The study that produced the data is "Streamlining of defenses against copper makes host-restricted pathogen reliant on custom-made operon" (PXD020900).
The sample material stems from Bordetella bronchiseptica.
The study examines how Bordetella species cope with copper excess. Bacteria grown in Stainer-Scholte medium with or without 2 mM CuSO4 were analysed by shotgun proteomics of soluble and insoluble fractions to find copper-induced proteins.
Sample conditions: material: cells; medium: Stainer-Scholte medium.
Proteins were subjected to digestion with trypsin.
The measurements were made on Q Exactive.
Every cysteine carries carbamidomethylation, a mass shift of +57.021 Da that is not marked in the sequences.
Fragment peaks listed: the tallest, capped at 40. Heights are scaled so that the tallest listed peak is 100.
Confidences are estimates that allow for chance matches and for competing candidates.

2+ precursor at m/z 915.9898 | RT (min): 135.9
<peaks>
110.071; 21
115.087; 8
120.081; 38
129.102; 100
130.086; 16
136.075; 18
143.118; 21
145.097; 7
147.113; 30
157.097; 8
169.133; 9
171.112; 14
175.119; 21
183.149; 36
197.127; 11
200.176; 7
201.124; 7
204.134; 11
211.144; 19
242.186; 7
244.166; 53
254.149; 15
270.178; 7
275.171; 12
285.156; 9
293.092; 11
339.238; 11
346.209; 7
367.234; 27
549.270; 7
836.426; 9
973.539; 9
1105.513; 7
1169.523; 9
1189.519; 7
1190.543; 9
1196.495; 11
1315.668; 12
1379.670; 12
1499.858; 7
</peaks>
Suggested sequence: IKPLPLADM[+15.9949]AQQYAAGK (99%)
Molecular formula: C82H135N21O24S; Calculated monoisotopic mass: 1829.9710 Da; Explained intensity: 38%; Protein match: Fructose-1,6-bisphosphate aldolase (fba, A0ABR4R8W4); Position in protein: 332-348; Neutral mass: 1829.965 Da; Residues whose order the peaks leave open: I1-K2, P5-L6, A7-M9, A10-Y13
Fragment annotation: y1 = 147.113, y2 = 204.134, y3 = 275.171, y4 = 346.209, y8 = 836.426, y11 = 1169.523, y13 = 1379.670, b2 = 242.186, b3 = 339.238, y1-H2O = 129.102, y1-NH3 = 130.086, y13-CH4SO = 1315.668, Y immonium = 136.075